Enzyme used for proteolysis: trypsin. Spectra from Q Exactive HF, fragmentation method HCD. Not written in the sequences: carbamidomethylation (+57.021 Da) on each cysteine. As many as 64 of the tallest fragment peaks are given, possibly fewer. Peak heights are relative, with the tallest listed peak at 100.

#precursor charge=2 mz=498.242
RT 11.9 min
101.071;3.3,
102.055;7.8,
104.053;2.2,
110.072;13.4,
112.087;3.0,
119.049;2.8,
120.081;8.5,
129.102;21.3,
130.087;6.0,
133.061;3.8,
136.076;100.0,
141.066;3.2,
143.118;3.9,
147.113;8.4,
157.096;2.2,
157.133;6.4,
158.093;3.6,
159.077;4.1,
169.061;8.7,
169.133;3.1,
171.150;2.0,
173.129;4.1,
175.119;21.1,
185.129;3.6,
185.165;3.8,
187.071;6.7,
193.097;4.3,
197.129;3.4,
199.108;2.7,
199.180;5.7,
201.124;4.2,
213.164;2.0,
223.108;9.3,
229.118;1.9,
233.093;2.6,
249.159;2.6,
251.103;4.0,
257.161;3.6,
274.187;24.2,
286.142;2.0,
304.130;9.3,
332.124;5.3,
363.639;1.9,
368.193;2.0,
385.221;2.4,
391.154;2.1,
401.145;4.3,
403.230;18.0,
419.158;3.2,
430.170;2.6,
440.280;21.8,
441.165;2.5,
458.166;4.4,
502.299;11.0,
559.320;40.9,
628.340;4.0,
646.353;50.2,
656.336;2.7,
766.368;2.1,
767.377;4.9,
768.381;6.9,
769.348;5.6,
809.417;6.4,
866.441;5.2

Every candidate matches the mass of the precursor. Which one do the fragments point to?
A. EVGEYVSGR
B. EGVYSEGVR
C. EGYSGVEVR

C - EGYSGVEVR. Totals of matched b and y ions: 5 for A, 6 for B and 9 for C.

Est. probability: 99%
Fragment assignments: a1 102.055, immonium R-NH3 112.087, int GV-CO 129.102, immonium Y 136.076, int GV 157.096, y1-NH3 158.093, a2 159.077, b2-H2O 169.061, y1 175.119, b2 187.071, int VE-CO 201.124, int YS-CO 223.108, int VE 229.118, int YS-H2O 233.093, int YS 251.103, y2-NH3 257.161, y2 274.187, int GVE 286.142, b3-H2O 332.124, y3-H2O 385.221, y3 403.230, b4-H2O 419.158, y4 502.299, y5 559.320, y6-H2O 628.340, y6 646.353, y7 809.417, y8 866.441